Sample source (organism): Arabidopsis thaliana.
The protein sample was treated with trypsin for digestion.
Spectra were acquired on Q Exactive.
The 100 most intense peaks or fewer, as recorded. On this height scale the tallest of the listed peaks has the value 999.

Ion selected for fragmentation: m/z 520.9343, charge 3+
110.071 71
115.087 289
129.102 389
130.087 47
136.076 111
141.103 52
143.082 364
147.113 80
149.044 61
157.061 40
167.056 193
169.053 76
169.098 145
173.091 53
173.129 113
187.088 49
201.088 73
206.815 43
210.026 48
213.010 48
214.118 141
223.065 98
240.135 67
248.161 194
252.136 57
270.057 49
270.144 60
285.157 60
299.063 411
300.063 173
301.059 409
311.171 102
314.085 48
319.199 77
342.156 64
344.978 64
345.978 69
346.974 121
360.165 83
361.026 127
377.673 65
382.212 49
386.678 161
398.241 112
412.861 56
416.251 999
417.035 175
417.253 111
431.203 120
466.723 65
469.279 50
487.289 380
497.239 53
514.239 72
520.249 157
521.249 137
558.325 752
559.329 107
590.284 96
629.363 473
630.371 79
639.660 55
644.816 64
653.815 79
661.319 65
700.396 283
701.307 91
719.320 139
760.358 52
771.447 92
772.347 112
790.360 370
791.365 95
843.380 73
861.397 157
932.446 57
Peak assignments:
147.11 → y1 +K
248.16 → y2 +T
319.20 → y3 +A
416.25 → y4 +P
487.29 → y5 +A
558.33 → y6 +A
629.36 → y7 +A
700.40 → y8 +A
201.09 → b2 +AE
719.32 → b7
360.17 → b7^2
790.36 → b8 +A
861.40 → b9 +A
431.20 → b9^2
466.72 → b10^2 +A
129.10 → y1-H2O
130.09 → y1-NH3
398.24 → y4-H2O
469.28 → y5-H2O
311.17 → b3-H2O
701.31 → b7-H2O
772.35 → b8-H2O
386.68 → b8-H2O^2
843.38 → b9-H2O
173.09 → a2
115.09 → internal AA-CO
141.10 → internal AP-CO
143.08 → internal AA
169.10 → internal AP
214.12 → internal AAA
240.14 → internal AAP
252.14 → internal PAT-H2O
270.14 → internal PAT
285.16 → internal AAAA
417.25 → y4+i
559.33 → y6+i
630.37 → y7+i
791.37 → b8+i
Best match: AEKTDSSAAAAAAPATK
How sure: 0.99
Molecular formula: C64H109N19O26 | Precursor mass error: +1.3 ppm | Backbone bonds with an ion: 11 of 16 | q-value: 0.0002 | From protein: Photosystem I reaction center subunit II-1, chloroplastic (psaD1, Q9S7H1) | Residues: 45-61 | Organism: Arabidopsis thaliana | Observed mass: 1559.781 Da | Order taken from the database: A1-E2, K3-S7